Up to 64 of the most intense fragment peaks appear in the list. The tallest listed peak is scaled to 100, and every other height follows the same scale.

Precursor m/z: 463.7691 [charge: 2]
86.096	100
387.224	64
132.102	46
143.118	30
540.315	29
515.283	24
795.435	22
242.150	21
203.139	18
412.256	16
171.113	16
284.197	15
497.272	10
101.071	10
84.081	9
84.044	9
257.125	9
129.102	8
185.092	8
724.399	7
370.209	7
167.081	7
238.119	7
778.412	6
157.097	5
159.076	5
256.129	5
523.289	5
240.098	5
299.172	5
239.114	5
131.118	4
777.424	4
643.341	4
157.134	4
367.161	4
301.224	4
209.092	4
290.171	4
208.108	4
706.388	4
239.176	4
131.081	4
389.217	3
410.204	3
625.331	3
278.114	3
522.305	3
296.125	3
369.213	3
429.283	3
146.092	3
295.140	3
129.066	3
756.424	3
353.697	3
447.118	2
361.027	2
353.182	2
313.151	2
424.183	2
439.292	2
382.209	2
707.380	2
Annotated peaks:
* 132.102 = y1 +L
* 203.139 = y2 +A
* 290.171 = y3 +S
* 387.224 = y4 +P
* 515.283 = y5 +Q
* 643.341 = y6 +Q
* 756.424 = y7 +L
* 171.113 = b2 +GL
* 284.197 = b3 +L
* 412.256 = b4 +Q
* 540.315 = b5 +Q
* 724.399 = b7 +PS
* 795.435 = b8 +A
* 369.213 = y4-H2O
* 497.272 = y5-H2O
* 625.331 = y6-H2O
* 522.305 = b5-H2O
* 523.289 = b5-NH3
* 706.388 = b7-H2O
* 777.424 = b8-H2O
* 778.412 = b8-NH3
* 143.118 = a2
* 131.081 = int. SA-CO
* 157.097 = int. PS-CO
* 159.076 = int. SA
* 167.081 = int. PS-H2O
* 185.092 = int. PS
* 238.119 = int. PSA-H2O
* 242.150 = int. LQ
* 256.129 = int. PSA
* 257.125 = int. QQ
* 295.140 = int. QPS-H2O
* 313.151 = int. QPS
* 370.209 = int. LQQ
* 84.044 = Q-NH3 immonium
* 86.096 = L/I immonium
* 101.071 = Q immonium
Match: GLLQQPSAL, almost certain
Molecular formula: C41H71N11O13 | Calculated monoisotopic mass: 925.5233 Da | Error: +0.4 ppm | Explained intensity: 84% | Protein match: Large ribosomal subunit protein uL2m (MRPL2, Q5T653) | Protein positions: 37-45 | Precursor neutral mass: 925.524 Da | Residues the ladder does not order: G1-L2

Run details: organism=Homo sapiens. No protease digestion was performed before the peptides were measured. Tandem mass spectra were obtained on Orbitrap Fusion by means of HCD fragmentation.